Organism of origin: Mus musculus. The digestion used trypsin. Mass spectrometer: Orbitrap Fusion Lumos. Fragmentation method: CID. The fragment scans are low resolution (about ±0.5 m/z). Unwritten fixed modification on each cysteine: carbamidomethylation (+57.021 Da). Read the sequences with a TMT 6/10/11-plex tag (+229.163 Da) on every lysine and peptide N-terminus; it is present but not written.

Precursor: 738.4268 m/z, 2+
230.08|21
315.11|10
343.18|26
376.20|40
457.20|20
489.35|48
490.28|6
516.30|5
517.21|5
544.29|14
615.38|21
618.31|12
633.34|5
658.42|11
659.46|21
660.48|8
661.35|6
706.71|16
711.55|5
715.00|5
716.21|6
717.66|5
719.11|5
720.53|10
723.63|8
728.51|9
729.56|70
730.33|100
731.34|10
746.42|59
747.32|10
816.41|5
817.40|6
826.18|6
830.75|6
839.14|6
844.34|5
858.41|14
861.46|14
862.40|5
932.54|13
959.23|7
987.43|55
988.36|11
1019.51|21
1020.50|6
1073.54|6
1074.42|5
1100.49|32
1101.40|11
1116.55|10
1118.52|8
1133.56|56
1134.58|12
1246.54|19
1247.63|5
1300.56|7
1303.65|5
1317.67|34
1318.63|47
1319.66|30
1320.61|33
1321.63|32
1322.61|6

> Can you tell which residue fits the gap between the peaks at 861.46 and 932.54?
Gap 71.08: alanine (A), residue mass 71.04.

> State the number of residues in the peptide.
It contains 9 residues.

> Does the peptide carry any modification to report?
No reportable modification.

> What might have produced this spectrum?
1. INSADQEIK 0.99

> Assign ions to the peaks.
y1	376.20
y2	489.35
y3	618.31
y4	746.42
y5	861.46
y6	932.54
y7	1019.51
y8	1133.56
b1	343.18
b2	457.20
b3	544.29
b4	615.38
b5	730.33
b6	858.41
b7	987.43
b8	1100.49
y5-NH3	844.34
y8-NH3	1116.55
a1	315.11
a3	516.30
parent-H2O++	729.56
y2 M+1	490.28
b5 M+1	731.34
y4 M+1	747.32
y5 M+1	862.40
b7 M+1	988.36
y7 M+1	1020.50
b8 M+1	1101.40
y8 M+1	1134.58